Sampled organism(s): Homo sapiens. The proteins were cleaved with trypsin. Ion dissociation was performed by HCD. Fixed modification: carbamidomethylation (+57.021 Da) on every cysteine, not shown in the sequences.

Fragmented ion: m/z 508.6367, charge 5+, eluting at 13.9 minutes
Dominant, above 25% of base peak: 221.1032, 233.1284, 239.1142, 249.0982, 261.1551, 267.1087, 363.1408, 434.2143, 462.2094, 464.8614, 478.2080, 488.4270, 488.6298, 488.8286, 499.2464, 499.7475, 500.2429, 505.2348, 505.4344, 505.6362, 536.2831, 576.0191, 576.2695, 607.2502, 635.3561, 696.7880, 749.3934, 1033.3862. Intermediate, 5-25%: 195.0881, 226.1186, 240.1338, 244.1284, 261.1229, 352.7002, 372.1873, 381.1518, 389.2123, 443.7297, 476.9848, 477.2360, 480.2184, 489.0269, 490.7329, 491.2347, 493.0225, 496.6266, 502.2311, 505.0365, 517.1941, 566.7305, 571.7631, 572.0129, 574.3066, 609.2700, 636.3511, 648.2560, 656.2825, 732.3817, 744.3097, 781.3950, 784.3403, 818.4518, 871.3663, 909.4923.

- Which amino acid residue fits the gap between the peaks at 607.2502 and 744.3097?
  The spacing of 137.0595 matches histidine (H), whose residue mass is 137.0589.

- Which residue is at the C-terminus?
  Residue: lysine (K).

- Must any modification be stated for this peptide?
  No, there is none to report.

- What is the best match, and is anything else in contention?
  * THLRSHTGEKPYVCEHEGCNK (confident)

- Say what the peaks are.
  221.10 -> b2-H2O, 239.11 -> b2, 244.13 -> y2-NH3, 261.16 -> y2, 464.86 -> y11 3+, 478.21 -> y4, 488.43 -> y20 5+, 488.63 -> y20 5+ isotope, 488.83 -> y20 5+ 2nd isotope, 489.03 -> y20 5+ 3rd isotope, 505.04 -> prec-H2O 5+, 505.23 -> prec-NH3 5+, 505.43 -> prec-NH3 5+ isotope, 505.64 -> prec-NH3 5+ 2nd isotope, 517.19 -> y8 2+, 566.73 -> y9 2+, 574.31 -> b10 2+, 607.25 -> y5, 648.26 -> y10 2+, 696.79 -> y11 2+, 732.38 -> b6, 744.31 -> y6, 1033.39 -> y8